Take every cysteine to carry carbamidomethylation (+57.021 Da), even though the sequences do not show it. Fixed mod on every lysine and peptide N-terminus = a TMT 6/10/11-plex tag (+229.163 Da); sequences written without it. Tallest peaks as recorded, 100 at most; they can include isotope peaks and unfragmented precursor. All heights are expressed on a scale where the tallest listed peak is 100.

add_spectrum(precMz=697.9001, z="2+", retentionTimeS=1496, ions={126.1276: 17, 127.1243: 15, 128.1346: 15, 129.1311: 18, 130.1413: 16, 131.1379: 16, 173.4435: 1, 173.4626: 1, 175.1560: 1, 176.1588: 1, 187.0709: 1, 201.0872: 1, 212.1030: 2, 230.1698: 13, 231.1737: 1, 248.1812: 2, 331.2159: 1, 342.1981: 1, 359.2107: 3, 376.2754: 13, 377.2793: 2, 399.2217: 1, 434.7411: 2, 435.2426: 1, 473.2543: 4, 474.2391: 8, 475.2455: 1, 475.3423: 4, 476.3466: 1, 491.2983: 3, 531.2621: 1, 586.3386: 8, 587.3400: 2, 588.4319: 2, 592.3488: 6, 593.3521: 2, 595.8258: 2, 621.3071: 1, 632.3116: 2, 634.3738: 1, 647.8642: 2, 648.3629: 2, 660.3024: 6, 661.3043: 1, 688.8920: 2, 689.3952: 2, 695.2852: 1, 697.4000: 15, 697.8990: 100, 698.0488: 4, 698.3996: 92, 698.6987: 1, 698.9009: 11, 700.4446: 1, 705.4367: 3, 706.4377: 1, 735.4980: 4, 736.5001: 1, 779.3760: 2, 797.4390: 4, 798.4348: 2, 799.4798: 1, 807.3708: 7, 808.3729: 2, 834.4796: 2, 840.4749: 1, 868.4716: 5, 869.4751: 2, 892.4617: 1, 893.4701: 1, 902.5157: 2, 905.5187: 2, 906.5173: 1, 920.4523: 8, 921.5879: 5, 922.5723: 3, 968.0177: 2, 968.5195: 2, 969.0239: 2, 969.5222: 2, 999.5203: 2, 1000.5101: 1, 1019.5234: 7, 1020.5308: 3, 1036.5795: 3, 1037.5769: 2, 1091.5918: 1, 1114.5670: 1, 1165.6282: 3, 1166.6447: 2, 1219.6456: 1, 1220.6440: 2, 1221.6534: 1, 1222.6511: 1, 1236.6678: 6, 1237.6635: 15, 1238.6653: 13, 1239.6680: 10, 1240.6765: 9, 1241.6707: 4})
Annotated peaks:
- tag reporter, 126.1276
- tag reporter, 127.1243
- tag reporter, 128.1346
- tag reporter, 129.1311
- tag reporter, 130.1413
- tag reporter, 131.1379
- intact tag, 230.1698
- intact tag M+1, 231.1737
- a1, 331.2159
- b1, 359.2107
- y1, 376.2754
- y1 M+1, 377.2793
- b2, 474.2391
- b2 M+1, 475.2455
- y2, 475.3423
- y2 M+1, 476.3466
- b3, 531.2621
- y3, 588.4319
- a4, 632.3116
- b4, 660.3024
- b4 M+1, 661.3043
- p-H2O++, 688.8920
- p-NH3++, 689.3952
- p++, 697.8990
- p++ M+1, 698.3996
- p++ M+2, 698.9009
- y4, 735.4980
- y4 M+1, 736.5001
- a5, 779.3760
- b5, 807.3708
- b5 M+1, 808.3729
- a6, 892.4617
- a6 M+1, 893.4701
- b6, 920.4523
- b7, 1019.5234
- b7 M+1, 1020.5308
- y7, 1036.5795
- y7 M+1, 1037.5769
Proposed peptide: EDGEFLVK
Estimated probability: 0.99
PTMs: only the fixed ones | Order not shown by the fragments: none

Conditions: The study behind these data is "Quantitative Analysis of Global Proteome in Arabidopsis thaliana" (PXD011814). Sample source (organism): Arabidopsis thaliana. Experimental condition: material: seedling. Cleavage enzyme: trypsin. Mass spectrometer: Q Exactive. Fragmentation method: HCD.